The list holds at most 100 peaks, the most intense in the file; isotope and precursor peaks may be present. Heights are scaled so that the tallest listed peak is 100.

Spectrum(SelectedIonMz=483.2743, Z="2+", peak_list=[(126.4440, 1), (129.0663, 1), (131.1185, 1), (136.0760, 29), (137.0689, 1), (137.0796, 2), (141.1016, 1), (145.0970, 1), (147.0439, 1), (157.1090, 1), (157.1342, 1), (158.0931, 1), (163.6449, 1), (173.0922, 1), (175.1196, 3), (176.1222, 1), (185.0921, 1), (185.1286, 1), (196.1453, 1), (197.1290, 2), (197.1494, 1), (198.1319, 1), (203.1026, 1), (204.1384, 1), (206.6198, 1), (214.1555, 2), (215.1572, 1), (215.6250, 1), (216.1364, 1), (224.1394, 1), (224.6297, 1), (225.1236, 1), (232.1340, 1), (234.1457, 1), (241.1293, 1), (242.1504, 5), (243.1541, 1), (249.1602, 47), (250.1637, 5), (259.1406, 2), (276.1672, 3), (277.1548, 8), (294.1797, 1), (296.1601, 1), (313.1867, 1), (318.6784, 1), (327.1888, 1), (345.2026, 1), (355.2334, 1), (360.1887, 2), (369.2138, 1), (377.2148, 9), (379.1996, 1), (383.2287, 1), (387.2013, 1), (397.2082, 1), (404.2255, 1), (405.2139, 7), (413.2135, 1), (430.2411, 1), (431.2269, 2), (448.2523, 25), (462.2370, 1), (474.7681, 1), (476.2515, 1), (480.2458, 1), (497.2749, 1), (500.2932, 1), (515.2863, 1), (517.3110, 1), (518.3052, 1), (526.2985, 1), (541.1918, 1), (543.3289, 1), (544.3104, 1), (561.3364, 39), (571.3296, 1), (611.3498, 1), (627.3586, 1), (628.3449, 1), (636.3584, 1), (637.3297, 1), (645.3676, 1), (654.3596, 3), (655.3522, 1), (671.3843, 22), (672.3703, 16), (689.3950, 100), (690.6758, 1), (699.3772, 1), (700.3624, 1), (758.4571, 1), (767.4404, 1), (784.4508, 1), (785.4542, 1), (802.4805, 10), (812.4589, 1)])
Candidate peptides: {"YIQLATTR": "confident, 99%"}
PTMs: none | Theoretical neutral mass: 964.5342 Da | Precursor mass error: -0.1 ppm | Bond coverage: 7 of 7 | Measured neutral mass: 964.534 Da | Residues whose order the peaks leave open: none
Identified fragments:
y6	689.3950
a2	249.1602
y5	561.3364
imm. Y	136.0760
y4	448.2523
y6-18	671.3843
b6-18	672.3703
y7	802.4805
y3	377.2148
b2	277.1548
b3	405.2139
a2 isotope	250.1637
internal-IQ	242.1504
y1	175.1196
y2	276.1672
internal-IQ-28	214.1555
y3-17	360.1887
y4-17	431.2269
imm. Y isotope	137.0796
internal-QLA	313.1867
y4-18	430.2411
y5-17	544.3104
y4(2+)	224.6297
y6(2+)	345.2026
y5-18	543.3289
b3-18	387.2013
internal-IQL	355.2334
y1-17	158.0931
y4-18(2+)	215.6250
y7-17	785.4542
internal-TT	203.1026
internal-IQ isotope	243.1541
internal-LA	185.1286
internal-AT	173.0922
internal-AT-28	145.0970
y1-18	157.1090
y1 isotope	176.1222
internal-TT-18	185.0921
b5-18	571.3296
internal-IQ-28 isotope	215.1572
internal-LA-28	157.1342

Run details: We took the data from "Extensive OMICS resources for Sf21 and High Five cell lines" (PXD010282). Organisms in this study: Spodoptera frugiperda and Trichoplusia ni. Sample conditions: strain: High Five; material: cells; extract: tryptic peptides, high pH reversed-phase prefractionated; method: MaxQuant Andromeda peak list, HCD FTMS. Enzymatic digestion was performed using trypsin. The peak lists were processed by MaxQuant, which moves fragments of known charge to their 1+ m/z.